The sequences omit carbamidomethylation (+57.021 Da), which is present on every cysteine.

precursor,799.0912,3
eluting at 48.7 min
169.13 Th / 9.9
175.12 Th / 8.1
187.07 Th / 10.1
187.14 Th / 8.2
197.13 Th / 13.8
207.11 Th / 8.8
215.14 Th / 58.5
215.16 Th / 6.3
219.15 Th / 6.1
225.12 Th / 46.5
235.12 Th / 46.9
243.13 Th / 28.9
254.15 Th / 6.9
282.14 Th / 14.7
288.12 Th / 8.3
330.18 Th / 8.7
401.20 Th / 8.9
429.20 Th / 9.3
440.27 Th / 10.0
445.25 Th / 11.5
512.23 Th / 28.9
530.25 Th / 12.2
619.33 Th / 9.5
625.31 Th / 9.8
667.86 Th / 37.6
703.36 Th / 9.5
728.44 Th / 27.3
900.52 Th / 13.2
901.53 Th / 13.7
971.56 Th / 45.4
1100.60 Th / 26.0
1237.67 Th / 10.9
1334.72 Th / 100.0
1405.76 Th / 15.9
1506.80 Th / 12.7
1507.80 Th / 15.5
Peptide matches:
1) [Acetyl]-ISGETIFVTAPHEATAGIIGVNR (prob. 90%)
Calculated mass: 2394.2543 Da; From protein: Clathrin heavy chain 1 (CLTC, Q00610); Neutral mass: 2394.252 Da
Marked peaks:
169.13 Th / 9.9 (n/a)
175.12 Th / 8.1 (y1)
187.07 Th / 10.1 (int(GE))
187.14 Th / 8.2 (n/a)
197.13 Th / 13.8 (n/a)
207.11 Th / 8.8 (n/a)
215.14 Th / 58.5 (a2)
215.16 Th / 6.3 (n/a)
219.15 Th / 6.1 (n/a)
225.12 Th / 46.5 (b2-H2O)
235.12 Th / 46.9 (int(PH))
243.13 Th / 28.9 (b2)
254.15 Th / 6.9 (n/a)
282.14 Th / 14.7 (b3-H2O)
288.12 Th / 8.3 (int(GET))
330.18 Th / 8.7 (n/a)
401.20 Th / 8.9 (a4)
429.20 Th / 9.3 (b4)
440.27 Th / 10.0 (n/a)
445.25 Th / 11.5 (y4)
512.23 Th / 28.9 (b5-H2O)
530.25 Th / 12.2 (b5)
619.33 Th / 9.5 (y12++)
625.31 Th / 9.8 (b6-H2O)
667.86 Th / 37.6 (y13++)
703.36 Th / 9.5 (n/a)
728.44 Th / 27.3 (y7)
900.52 Th / 13.2 (y9)
901.53 Th / 13.7 (y9 isotope)
971.56 Th / 45.4 (y10)
1100.60 Th / 26.0 (y11)
1237.67 Th / 10.9 (y12)
1334.72 Th / 100.0 (y13)
1405.76 Th / 15.9 (y14)
1506.80 Th / 12.7 (y15)
1507.80 Th / 15.5 (y15 isotope)

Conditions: Source organism: Homo sapiens. Conditions of this sample: strain: Flp-In T-REx HEK293; material: cell lysate; genotype: stable expression of EGFP-CALCOCO1; treatment: bait: EGFP-CALCOCO1; extract: GFP immunoprecipitate. For digestion, trypsin was used. Fragmentation: HCD; instrument: Q Exactive.